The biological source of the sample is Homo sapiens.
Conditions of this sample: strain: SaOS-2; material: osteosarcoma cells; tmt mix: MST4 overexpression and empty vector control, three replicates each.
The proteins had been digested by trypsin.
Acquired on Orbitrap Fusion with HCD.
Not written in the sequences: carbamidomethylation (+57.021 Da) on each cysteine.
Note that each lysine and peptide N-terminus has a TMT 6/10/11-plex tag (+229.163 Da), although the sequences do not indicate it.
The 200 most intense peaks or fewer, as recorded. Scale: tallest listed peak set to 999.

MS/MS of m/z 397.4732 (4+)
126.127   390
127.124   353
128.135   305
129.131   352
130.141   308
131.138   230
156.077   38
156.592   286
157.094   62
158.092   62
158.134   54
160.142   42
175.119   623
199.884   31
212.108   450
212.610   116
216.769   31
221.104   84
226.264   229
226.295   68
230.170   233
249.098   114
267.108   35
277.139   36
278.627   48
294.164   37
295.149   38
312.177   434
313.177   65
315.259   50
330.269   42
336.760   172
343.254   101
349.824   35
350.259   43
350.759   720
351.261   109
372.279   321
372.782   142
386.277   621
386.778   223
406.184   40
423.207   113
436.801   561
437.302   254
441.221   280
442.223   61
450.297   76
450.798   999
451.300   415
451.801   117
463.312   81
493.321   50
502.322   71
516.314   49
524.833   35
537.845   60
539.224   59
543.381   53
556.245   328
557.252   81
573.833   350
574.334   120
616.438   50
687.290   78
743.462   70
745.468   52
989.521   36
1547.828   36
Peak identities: 126.127 -> reporter ion | 127.124 -> reporter ion | 128.135 -> reporter ion | 129.131 -> reporter ion | 130.141 -> reporter ion | 131.138 -> reporter ion | 156.592 -> y2++ | 157.094 -> y2++ isotope | 158.092 -> y1-NH3+ | 175.119 -> y1+ | 212.108 -> y3-H2O++ | 212.610 -> y3-H2O++ isotope | 230.170 -> whole tag | 249.098 -> internal-EH-H2O | 267.108 -> internal-EH | 278.627 -> y4++ | 294.164 -> y2-H2O+ | 295.149 -> y2-NH3+ | 312.177 -> y2+ | 313.177 -> y2+ isotope | 315.259 -> a1+ | 343.254 -> b1+ | 350.759 -> b2++ | 351.261 -> b2++ isotope | 386.277 -> b3++ | 386.778 -> b3++ isotope | 423.207 -> y3-H2O+ | 441.221 -> y3+ | 442.223 -> y3+ isotope | 450.798 -> b4++ | 451.300 -> b4++ isotope | 451.801 -> b4++ 2nd isotope | 516.314 -> b5++ | 539.224 -> y4-NH3+ | 556.245 -> y4+ | 557.252 -> y4+ isotope | 573.833 -> b6++ | 574.334 -> b6++ isotope | 687.290 -> y5+
Leading candidate: LKAEMDEHR - high
PTMs: only the fixed ones | Molecular formula: C62[13C]8H117N17[15N]2O20S | Calculated mass: 1585.8652 Da | Error: -1.0 ppm | Share of listed intensity explained: 76% | Neutral mass: 1585.864 Da | Residues whose order the peaks leave open: none